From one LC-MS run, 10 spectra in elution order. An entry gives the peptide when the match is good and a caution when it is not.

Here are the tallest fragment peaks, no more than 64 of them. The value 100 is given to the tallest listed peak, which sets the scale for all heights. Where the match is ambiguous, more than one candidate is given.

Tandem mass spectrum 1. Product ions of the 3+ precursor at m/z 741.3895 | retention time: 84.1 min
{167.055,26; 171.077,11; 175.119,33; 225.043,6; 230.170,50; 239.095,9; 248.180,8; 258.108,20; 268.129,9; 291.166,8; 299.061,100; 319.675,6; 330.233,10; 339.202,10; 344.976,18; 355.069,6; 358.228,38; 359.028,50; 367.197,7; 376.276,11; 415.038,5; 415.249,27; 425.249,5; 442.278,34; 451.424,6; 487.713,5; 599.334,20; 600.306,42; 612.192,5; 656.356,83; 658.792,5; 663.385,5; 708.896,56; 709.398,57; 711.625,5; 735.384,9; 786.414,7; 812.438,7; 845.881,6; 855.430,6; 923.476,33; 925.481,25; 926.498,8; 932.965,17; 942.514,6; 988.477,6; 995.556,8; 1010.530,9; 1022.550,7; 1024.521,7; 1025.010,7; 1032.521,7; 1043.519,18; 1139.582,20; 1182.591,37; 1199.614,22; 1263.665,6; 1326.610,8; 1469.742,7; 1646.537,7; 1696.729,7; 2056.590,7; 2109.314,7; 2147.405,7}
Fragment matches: none made
Candidate: none found

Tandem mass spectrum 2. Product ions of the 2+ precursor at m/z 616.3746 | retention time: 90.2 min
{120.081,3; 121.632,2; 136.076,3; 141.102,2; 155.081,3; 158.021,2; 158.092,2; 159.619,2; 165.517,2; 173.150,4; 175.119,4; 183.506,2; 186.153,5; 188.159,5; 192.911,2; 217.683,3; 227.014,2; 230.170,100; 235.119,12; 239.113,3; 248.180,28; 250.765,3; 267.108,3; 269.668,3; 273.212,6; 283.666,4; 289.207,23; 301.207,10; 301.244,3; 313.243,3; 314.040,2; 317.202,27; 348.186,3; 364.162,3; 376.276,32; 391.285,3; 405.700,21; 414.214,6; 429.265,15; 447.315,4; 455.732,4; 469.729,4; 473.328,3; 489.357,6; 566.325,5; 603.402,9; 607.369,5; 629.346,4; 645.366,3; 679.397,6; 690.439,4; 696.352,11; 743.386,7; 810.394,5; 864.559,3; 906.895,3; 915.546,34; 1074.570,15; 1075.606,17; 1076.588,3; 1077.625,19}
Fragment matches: y1 +K[TMT6plex] = 376.276 | y2 +L = 489.357 | y3 +N = 603.402 | y4 +S = 690.439 | y7 +PGA = 915.546 | b1 +[TMT6plex]-S = 317.202 | b5 = 629.346 | b6 +N = 743.386 | a1 = 289.207 | precursor-H2O++ = 607.369 | whole tag = 230.170
Candidate: [TMT6plex]-SPGASNLK[TMT6plex] (prob. 70%)

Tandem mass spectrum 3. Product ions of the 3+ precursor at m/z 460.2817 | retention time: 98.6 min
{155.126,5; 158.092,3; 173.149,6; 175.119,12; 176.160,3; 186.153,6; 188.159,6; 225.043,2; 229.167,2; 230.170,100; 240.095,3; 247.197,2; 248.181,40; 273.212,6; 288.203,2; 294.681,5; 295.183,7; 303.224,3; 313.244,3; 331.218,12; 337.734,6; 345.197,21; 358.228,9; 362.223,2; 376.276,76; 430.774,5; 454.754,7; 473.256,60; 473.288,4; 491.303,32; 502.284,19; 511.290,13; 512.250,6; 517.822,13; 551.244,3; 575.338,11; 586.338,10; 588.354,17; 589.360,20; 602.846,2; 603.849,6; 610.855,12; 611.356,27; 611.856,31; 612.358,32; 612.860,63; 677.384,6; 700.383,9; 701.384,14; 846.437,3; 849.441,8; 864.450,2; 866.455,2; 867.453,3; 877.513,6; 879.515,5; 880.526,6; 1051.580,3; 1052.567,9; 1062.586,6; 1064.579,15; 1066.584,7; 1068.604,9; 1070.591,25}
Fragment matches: none made
Candidate: no confident match

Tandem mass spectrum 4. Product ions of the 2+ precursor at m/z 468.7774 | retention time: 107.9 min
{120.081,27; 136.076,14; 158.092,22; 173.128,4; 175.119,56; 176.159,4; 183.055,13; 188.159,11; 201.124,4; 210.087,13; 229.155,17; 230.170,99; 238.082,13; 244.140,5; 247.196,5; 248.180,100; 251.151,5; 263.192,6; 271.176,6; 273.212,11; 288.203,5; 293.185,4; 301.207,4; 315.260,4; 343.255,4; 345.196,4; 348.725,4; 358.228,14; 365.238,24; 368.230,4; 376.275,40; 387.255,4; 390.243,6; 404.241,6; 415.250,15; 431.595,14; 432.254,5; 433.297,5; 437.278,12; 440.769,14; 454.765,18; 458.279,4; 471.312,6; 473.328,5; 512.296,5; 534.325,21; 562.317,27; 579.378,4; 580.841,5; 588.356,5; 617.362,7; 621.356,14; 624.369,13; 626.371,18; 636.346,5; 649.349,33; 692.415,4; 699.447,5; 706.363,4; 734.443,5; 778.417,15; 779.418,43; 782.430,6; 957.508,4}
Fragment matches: y1 +R = 175.119 | y2 +I = 288.203 | y6 = 636.346 | b1 +[TMT6plex]-A = 301.207 | b2 +G = 358.228 | b3 +G = 415.250 | b4 +F = 562.317 | b5 +S = 649.349 | y1-NH3 = 158.092 | y2-NH3 = 271.176 | a1 = 273.212 | a3 = 387.255 | a4 = 534.325 | a5 = 621.356 | immonium F = 120.081 | whole tag = 230.170
Candidate: [TMT6plex]-AGGFSIR (prob. 85%)
Modifications: a TMT 6/10/11-plex tag on the N-terminus
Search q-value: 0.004
Protein: Myogenesis-regulating glycosidase (MYORG, Q6NSJ0)
Protein positions: 97-103

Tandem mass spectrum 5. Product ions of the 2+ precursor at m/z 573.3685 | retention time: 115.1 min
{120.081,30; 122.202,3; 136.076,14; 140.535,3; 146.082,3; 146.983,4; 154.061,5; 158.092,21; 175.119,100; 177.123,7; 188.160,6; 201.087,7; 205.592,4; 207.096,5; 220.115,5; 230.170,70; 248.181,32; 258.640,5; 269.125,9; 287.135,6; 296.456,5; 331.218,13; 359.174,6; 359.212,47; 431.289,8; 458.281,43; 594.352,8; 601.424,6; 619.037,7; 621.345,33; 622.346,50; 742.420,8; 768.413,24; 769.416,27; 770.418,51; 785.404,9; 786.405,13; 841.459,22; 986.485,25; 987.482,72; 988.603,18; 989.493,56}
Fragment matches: none made
Candidate: no reliable match

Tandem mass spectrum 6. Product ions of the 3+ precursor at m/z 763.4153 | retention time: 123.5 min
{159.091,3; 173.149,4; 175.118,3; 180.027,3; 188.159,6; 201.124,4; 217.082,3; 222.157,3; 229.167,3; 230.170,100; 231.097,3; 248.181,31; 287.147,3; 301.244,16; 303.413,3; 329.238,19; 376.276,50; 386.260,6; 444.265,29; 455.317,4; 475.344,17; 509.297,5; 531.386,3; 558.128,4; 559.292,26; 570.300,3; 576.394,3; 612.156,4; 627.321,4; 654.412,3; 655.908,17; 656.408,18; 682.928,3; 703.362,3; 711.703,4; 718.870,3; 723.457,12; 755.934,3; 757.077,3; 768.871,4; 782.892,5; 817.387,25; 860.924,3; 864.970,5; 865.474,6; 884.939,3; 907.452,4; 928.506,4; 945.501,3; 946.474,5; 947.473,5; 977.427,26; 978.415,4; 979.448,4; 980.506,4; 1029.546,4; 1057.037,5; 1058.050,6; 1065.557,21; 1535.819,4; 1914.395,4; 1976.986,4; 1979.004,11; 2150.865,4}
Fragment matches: none made
Candidate: unassigned

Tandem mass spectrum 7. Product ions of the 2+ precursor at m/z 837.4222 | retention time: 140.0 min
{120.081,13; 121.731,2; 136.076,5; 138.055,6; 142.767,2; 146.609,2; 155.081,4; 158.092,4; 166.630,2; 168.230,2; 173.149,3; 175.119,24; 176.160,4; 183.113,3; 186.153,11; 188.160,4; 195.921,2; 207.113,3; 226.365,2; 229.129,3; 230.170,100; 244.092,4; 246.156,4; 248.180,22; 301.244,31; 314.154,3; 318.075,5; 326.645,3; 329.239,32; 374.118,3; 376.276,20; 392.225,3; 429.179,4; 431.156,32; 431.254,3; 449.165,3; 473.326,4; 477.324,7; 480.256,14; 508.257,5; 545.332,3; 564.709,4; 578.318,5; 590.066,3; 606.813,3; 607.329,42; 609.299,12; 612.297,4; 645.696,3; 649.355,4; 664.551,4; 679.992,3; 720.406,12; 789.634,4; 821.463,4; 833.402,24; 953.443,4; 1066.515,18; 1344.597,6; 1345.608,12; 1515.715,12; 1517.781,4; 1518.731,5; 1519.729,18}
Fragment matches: none made
Candidate: unassigned

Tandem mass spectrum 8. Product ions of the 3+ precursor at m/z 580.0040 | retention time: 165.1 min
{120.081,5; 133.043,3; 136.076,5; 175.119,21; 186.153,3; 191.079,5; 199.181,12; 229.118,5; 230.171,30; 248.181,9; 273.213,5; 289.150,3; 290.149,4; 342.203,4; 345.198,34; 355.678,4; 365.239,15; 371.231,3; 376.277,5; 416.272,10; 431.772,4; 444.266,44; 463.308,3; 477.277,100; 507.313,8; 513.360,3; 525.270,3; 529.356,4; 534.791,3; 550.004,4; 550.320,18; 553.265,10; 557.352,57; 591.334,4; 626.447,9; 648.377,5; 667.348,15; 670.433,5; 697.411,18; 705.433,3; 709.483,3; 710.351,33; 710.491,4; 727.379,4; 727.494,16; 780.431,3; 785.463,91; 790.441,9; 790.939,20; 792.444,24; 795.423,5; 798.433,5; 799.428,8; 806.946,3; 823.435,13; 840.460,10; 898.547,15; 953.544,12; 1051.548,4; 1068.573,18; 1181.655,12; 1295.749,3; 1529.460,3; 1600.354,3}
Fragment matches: none made
Candidate: no confident match

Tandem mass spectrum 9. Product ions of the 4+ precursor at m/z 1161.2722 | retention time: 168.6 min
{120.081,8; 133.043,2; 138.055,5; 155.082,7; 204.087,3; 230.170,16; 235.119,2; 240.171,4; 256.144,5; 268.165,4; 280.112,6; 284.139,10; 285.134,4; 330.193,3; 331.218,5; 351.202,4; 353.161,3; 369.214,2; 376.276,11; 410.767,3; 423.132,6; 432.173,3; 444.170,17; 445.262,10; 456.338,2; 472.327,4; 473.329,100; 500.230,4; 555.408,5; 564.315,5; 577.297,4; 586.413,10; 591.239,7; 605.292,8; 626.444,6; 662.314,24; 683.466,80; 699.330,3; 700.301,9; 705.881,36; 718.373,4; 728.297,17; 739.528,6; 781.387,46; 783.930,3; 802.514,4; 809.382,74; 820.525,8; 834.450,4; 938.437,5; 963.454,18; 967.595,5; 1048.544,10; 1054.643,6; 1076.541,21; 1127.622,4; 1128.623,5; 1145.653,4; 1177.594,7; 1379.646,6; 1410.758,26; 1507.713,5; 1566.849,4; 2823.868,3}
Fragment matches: none made
Candidate: no confident match

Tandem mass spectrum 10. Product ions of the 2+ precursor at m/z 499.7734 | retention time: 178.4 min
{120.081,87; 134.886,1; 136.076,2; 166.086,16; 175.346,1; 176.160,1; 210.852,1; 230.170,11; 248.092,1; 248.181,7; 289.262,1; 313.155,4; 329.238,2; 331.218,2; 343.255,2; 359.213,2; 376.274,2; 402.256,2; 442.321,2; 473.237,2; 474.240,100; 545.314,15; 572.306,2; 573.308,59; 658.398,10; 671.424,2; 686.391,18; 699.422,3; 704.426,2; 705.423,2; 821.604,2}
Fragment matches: none made
Candidate: unassigned

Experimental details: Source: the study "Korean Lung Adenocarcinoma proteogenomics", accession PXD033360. Sample source (organism): Homo sapiens. Conditions of this sample: material: lung tissue; clinical group: never-smoker lung adenocarcinoma without EGFR or ALK alteration; extract: tryptic peptides, high-pH reversed-phase fraction, global proteome; fraction: 4. The digestion used trypsin. MS/MS on Q Exactive, fragmentation by HCD.